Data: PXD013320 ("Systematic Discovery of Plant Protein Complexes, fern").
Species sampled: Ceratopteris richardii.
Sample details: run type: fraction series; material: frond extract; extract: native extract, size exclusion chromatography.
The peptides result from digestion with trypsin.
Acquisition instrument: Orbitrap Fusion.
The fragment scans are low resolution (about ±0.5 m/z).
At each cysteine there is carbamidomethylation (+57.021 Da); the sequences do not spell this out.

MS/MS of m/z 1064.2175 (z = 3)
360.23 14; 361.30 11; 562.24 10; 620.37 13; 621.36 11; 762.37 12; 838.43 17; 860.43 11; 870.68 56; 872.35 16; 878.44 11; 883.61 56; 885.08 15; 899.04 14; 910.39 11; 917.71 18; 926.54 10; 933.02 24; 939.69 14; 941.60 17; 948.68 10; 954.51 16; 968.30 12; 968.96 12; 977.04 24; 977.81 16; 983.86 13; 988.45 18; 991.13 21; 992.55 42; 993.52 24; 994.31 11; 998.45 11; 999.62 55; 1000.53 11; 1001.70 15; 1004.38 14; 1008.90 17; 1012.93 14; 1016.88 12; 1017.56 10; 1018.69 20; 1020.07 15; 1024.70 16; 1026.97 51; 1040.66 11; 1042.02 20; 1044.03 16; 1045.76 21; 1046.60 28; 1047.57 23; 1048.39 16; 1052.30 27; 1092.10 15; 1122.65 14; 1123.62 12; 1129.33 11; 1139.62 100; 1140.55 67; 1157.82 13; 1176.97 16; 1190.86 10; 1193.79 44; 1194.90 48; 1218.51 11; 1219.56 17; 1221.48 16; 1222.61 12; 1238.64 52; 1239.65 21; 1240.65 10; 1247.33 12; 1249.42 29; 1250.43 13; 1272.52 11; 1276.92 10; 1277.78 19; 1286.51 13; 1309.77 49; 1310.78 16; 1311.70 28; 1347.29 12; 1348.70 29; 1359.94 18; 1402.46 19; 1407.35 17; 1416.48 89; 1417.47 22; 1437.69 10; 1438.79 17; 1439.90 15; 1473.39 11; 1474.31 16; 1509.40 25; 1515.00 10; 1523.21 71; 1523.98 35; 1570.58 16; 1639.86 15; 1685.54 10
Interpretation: ASLEKPLVGNLAPDFEAEAVFDQEFINVK
How sure: 99%
Not ruled out: none
Elemental formula: C146H224N34O46; Monoisotopic mass: 3189.6234 Da; Precursor mass error: +2.3 ppm; Intensity explained: 41%; Order not fixed by the main ion series: A1-L11, P13-A17, Q23-E24
Fragment matches:
- y3, 360.23
- y5, 620.37
- y8, 992.55
- y9, 1139.62
- y10, 1238.64
- y11, 1309.77
- y12, 1438.79
- y17++, 999.62
- b11, 1122.65
- b12, 1193.79
- b18++, 941.60
- b19++, 977.04
- b20++, 1026.97
- b22++, 1157.82
- b24++, 1286.51
- b25++, 1359.94
- b26++, 1416.48
- b27++, 1473.39
- b28++, 1523.21
- b26-H2O++, 1407.35
- y8 iso1, 993.52
- b11 iso1, 1123.62
- y9 iso1, 1140.55
- y10 iso1, 1239.65
- y11 iso1, 1310.78
- y12 iso1, 1439.90